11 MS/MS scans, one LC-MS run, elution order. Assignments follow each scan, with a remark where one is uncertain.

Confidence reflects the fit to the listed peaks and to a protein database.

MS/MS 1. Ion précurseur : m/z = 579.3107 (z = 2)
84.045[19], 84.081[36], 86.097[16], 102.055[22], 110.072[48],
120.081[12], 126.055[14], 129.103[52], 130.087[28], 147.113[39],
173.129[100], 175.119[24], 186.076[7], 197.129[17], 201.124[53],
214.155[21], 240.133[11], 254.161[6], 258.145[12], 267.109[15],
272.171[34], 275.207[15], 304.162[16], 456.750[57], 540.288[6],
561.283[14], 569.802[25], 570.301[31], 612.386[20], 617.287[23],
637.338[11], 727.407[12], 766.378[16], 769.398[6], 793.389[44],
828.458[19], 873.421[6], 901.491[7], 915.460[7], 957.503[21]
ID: SLETN(+0.98)THVKK
Confidence: 0.99
Other candidates: none close
PTMs: deamidation on N5 | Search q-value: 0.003
Fragment ions: 84.045 Imm-E-H2O, 84.081 Imm-K-NH3, 86.097 Imm-L/I, 102.055 Imm-E, 110.072 Imm-H, 129.103 y1-H2O+, 130.087 y1-NH3+, 147.113 y1+, 173.129 a2+, 201.124 b2+, 275.207 y2+, 570.301 precursor-H2O++, 612.386 y5+, 727.407 y6+, 828.458 y7+, 957.503 y8+

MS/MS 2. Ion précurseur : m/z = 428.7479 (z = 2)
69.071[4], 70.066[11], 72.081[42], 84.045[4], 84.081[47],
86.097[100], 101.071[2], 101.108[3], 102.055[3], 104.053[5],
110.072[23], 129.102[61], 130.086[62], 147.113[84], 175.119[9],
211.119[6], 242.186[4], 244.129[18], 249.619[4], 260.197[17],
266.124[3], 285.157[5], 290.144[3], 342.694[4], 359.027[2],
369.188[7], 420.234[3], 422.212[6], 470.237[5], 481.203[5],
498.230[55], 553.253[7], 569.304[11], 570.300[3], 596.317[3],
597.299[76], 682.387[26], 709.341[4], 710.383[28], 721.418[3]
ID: (+26.02)-ARDEVIK
Confidence: 0.50
Other candidates: none close
Fragment ions: 70.066 a1+, 72.081 Imm-V, 84.045 Imm-E-H2O, 84.081 Imm-K-NH3, 86.097 Imm-L/I, 101.108 Imm-K, 102.055 Imm-E, 129.102 y1-H2O+, 130.086 y1-NH3+, 147.113 y1+, 242.186 y2-H2O+, 249.619 b4++, 260.197 y2+, 369.188 b3+, 420.234 precursor-NH3++, 470.237 a4+, 481.203 b4-NH3+, 498.230 b4+, 569.304 a5+, 597.299 b5+, 682.387 a6+, 710.383 b6+

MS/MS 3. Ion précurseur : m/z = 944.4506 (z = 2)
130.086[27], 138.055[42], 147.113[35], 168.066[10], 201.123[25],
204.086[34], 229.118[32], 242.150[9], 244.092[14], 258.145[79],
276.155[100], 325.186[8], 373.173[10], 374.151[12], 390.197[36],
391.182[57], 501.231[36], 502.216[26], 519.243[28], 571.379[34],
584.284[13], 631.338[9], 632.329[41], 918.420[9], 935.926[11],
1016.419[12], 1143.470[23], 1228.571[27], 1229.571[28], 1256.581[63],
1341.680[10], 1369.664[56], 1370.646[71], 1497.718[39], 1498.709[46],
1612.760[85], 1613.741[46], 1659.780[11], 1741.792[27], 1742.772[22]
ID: VEEEEERNQILQN(+0.98)EK
Confidence: 0.95
Other candidates: none close
PTMs: deamidation on N13 | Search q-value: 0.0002
Fragment ions: 130.086 y1-NH3+, 147.113 y1+, 201.123 a2+, 229.118 b2+, 242.150 int QI, 244.092 int QN(+0.98), 258.145 y2-H2O+, 276.155 y2+, 373.173 y3-H2O+, 374.151 y3-NH3+, 391.182 y3+, 501.231 y4-H2O+, 502.216 y4-NH3+, 519.243 y4+, 632.329 y5+, 935.926 precursor-NH3++, 1256.581 b10+, 1369.664 b11+, 1497.718 b12+, 1498.709 b12+ 13C, 1612.760 b13+, 1659.780 y13+, 1741.792 b14+

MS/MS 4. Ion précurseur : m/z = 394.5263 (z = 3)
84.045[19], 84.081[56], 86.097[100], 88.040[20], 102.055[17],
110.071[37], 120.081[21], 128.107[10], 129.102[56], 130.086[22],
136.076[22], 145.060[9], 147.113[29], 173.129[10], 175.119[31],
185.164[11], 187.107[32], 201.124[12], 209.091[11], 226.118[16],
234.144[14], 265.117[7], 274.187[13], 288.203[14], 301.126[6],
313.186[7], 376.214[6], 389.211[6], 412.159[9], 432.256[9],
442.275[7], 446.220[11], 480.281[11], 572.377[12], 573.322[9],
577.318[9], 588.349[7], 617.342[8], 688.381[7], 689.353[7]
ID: DGVEYHFVSK as its M+1 isotope
Confidence: 0.85
Other candidates: none close
PTMs: none | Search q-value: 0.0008
Fragment ions: 84.045 Imm-E-H2O, 84.081 Imm-K-NH3, 88.040 a1+, 102.055 Imm-E, 110.071 Imm-H, 120.081 Imm-F, 129.102 y1-H2O+, 130.086 y1-NH3+, 136.076 Imm-Y, 145.060 a2+, 147.113 y1+, 234.144 y2+, 446.220 y7-H2O++, 480.281 y4+, 617.342 y5+

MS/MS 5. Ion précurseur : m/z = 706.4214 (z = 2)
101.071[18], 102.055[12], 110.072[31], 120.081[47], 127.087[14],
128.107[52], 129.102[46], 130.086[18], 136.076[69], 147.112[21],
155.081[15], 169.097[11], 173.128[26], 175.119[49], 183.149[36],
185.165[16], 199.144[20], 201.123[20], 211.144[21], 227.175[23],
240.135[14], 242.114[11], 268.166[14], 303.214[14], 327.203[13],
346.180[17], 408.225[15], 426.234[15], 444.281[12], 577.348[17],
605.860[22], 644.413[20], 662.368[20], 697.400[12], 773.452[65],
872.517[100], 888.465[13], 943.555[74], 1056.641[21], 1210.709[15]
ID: LSGPLAVEEVLKR as its M+1 isotope
Confidence: 0.99
Other candidates: none close
PTMs: none | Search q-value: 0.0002
Fragment ions: 102.055 Imm-E, 127.087 int GP-CO, 155.081 int GP, 173.128 a2+, 175.119 y1+, 183.149 int PL-CO, 201.123 b2+, 211.144 int PL, 240.135 b3-H2O+, 242.114 int SGP, 268.166 int GPL, 303.214 y2+, 577.348 y10++, 605.860 y11++, 644.413 y5+, 697.400 precursor-NH3++, 773.452 y6+, 872.517 y7+, 943.555 y8+, 1056.641 y9+, 1210.709 y11+

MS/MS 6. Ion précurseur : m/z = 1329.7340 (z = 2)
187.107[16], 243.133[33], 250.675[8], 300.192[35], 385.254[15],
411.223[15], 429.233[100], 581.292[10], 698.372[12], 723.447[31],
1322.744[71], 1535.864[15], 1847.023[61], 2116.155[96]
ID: SVIEIPTAPVDNVPSAESKPQIPIR as its M+1 isotope
Confidence: 0.90
Other candidates: none close
PTMs: none | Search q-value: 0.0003
Fragment ions: 187.107 b2+, 243.133 int IE, 300.192 b3+, 385.254 y3+, 411.223 b4-H2O+, 429.233 b4+, 581.292 int PTAPVD, 723.447 y6+, 1322.744 y12+, 1535.864 y14+, 1847.023 y17+, 2116.155 y20+

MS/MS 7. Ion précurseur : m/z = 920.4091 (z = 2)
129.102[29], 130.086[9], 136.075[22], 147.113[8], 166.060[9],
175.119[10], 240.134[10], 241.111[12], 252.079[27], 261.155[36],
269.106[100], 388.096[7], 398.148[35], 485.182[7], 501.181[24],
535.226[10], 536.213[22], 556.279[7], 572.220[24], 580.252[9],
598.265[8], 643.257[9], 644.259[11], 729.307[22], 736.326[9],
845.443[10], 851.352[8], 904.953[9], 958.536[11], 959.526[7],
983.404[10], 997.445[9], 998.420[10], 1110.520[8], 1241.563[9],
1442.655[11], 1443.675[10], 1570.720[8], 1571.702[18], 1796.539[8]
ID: MHESLMLFDSIC(+57.02)N(+0.98)NK
Confidence: 0.95
Other candidates: none close
PTMs: carbamidomethylation on C12 and deamidation on N13 | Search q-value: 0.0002
Fragment ions: 129.102 y1-H2O+, 130.086 y1-NH3+, 147.113 y1+, 241.111 a2+, 261.155 y2+, 269.106 b2+, 398.148 b3+, 485.182 b4+, 536.213 y4+, 580.252 b5-H2O+, 598.265 b5+, 729.307 b6+, 736.326 y6+, 851.352 y7+, 998.420 y8+, 1442.655 y12+, 1571.702 y13+

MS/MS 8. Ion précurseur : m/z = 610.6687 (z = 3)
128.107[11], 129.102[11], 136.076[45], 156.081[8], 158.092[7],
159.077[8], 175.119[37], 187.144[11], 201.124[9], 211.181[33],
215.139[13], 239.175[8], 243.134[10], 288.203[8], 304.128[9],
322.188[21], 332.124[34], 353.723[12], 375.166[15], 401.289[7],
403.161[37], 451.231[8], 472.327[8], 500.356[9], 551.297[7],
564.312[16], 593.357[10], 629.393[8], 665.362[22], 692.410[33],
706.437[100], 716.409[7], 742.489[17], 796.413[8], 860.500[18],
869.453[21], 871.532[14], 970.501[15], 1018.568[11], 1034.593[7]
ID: (+26.02)-LVARPEPATGFTLEFR
Confidence: 0.85
Other candidates: none close
PTMs: an acetaldehyde adduct on the N-terminus | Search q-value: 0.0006
Fragment ions: 158.092 y1-NH3+, 175.119 y1+, 211.181 a2+, 239.175 b2+, 322.188 y2+, 451.231 y3+, 564.312 y4+, 665.362 y5+, 692.410 b6+, 796.413 y14++, 860.500 b8+, 869.453 y7+, 970.501 y8+, 1018.568 b10+

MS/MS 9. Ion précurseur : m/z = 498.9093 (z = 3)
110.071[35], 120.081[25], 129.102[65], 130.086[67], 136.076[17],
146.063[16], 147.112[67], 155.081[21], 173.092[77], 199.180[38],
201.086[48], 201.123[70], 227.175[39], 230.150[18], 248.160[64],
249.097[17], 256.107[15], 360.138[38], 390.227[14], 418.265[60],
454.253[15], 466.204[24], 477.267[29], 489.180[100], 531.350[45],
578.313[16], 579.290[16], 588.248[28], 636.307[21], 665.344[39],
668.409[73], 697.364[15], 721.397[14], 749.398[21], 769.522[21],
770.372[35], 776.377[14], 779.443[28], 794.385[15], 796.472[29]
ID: (+42.01)-MWEVLESTTQTK
Confidence: 0.85
Other candidates: none close
PTMs: acetylation on the N-terminus | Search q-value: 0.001
Fragment ions: 129.102 y1-H2O+, 130.086 y1-NH3+, 146.063 a1+, 147.112 y1+, 230.150 y2-H2O+, 248.160 y2+, 360.138 b2+, 477.267 y4+, 489.180 b3+, 578.313 y5+, 588.248 b4+, 665.344 y6+, 776.377 y7-H2O+, 794.385 y7+

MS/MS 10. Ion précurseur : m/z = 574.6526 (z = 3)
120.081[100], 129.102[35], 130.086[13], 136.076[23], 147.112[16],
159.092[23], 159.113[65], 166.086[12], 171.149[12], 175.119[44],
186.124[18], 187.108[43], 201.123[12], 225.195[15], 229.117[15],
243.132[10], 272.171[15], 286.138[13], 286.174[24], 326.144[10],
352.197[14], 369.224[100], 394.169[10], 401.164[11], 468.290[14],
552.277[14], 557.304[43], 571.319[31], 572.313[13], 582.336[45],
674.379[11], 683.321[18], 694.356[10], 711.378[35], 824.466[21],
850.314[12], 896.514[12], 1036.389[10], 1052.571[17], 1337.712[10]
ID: SVVVN(+0.98)GIDLLENVPPR
Confidence: 0.95
Other candidates: none close
PTMs: deamidation on N5 | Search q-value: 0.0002
Fragment ions: 159.113 a2+, 175.119 y1+, 187.108 b2+, 201.123 int ID-CO, 229.117 int ID, 243.132 int LE, 272.171 y2+, 286.138 int N(+0.98)GI, 286.174 b3+, 352.197 y3-NH3+, 369.224 y3+, 401.164 int N(+0.98)GID, 468.290 y4+, 582.336 y5+, 694.356 y6-NH3+, 711.378 y6+, 824.466 y7+, 1052.571 y9+, 1337.712 y12+

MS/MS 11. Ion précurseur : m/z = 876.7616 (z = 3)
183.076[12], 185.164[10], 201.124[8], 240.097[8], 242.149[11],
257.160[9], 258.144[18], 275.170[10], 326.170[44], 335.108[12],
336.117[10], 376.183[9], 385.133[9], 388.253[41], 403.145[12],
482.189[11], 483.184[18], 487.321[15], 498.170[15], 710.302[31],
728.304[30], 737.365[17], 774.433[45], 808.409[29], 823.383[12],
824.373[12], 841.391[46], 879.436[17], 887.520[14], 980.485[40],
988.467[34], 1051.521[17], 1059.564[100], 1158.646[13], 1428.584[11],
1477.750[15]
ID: (+42.01)-ASDSPIDLFYGDFVGDISEAVIQK
Confidence: 0.85
Other candidates: none close
PTMs: acetylation on the N-terminus | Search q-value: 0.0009
Fragment ions: 183.076 b2-H2O+, 201.124 int IS, 242.149 int IQ, 257.160 y2-H2O+, 258.144 y2-NH3+, 275.170 y2+, 326.170 int PID, 336.117 int YGD, 376.183 int DLF, 385.133 b4-H2O+, 388.253 y3+, 403.145 b4+, 482.189 b5-H2O+, 483.184 int FYGD, 487.321 y4+, 710.302 b7-H2O+, 728.304 b7+, 774.433 y7+, 823.383 b8-H2O+, 841.391 b8+, 887.520 y8+, 988.467 b9+, 1059.564 y10+, 1158.646 y11+, 1477.750 y14+

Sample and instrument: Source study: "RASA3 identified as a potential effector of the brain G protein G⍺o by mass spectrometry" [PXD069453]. The biological material was derived from Mus musculus. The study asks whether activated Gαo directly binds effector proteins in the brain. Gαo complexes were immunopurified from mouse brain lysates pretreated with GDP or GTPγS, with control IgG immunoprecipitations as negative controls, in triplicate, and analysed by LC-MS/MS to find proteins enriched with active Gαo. The proteins underwent trypsin digestion. Measured on Q Exactive Plus.